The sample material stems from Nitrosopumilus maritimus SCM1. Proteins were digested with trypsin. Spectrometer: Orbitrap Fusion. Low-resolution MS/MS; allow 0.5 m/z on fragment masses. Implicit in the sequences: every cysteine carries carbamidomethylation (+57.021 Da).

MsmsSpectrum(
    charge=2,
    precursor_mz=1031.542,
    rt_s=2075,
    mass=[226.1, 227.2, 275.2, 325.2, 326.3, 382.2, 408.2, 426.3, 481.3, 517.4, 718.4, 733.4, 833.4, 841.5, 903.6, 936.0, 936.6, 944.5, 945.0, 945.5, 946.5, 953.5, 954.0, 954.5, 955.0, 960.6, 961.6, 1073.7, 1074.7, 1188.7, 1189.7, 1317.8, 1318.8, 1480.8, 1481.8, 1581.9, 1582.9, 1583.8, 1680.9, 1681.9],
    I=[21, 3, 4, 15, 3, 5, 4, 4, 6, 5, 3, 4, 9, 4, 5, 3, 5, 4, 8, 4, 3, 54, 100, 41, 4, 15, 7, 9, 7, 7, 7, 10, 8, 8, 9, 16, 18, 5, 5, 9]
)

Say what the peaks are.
[(275.2, "y2 +KK"), (517.4, "y4 +EI"), (733.4, "y6 +TD"), (903.6, "y8 +GL"), (960.6, "y9 +G"), (1073.7, "y10 +I"), (1188.7, "y11 +D"), (1317.8, "y12 +E"), (1480.8, "y13 +Y"), (1581.9, "y14 +T"), (1680.9, "y15 +V"), (953.5, "y17²⁺ +PQ"), (382.2, "b4"), (481.3, "b5 +V"), (944.5, "y17-H2O²⁺"), (226.1, "a3"), (1318.8, "y12 13C"), (1481.8, "y13 13C"), (1582.9, "y14 13C")]

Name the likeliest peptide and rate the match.
GVPQVTYEDIGGLTDEIKK
ID confidence: very high

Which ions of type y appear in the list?
y2, y4, y6, y8, y9, y10, y11, y12, y13, y14, y15 and y17.